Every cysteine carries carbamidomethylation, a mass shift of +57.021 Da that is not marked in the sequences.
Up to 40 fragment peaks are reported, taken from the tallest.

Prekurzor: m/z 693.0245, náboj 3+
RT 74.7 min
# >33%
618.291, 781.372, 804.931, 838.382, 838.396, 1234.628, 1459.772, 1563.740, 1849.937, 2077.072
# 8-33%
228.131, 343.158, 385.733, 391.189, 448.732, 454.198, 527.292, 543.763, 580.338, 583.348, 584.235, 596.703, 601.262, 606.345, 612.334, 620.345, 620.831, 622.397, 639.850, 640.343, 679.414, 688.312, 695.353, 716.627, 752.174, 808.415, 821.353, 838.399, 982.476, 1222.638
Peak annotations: y7 = 781.37 | y7 2+ = 391.19 | y8 +G = 838.40 | y12 = 1234.63 | y14 +PK = 1459.77 | y17 +DQF = 1849.94 | y18 2+ +N = 982.48 | b2 +LN = 228.13 | b3 +D = 343.16 | b5 +QF = 618.29 | b9 2+ = 527.29 | b11 2+ +SV = 620.35 | y8-NH3 = 821.35 | b4-NH3 = 454.20 | b5-NH3 = 601.26 | b11-NH3 = 1222.64 | b12-H2O 2+ = 639.85 | b12-NH3 2+ = 640.34
First choice: LNDQFPKPLSVGPMAGFMK
Confidence: highly likely, 90%
Calculated mass: 2076.0536 Da
Precursor error: -0.9 ppm
Intensity explained: 50%
Peptide ends: one end was not made by the enzyme

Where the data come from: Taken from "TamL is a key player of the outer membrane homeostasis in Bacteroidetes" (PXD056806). Sampled organism(s): Flavobacterium johnsoniae. Recorded for this sample: medium: CYE medium. Digestion enzyme: trypsin. Instrument | timsTOF Pro.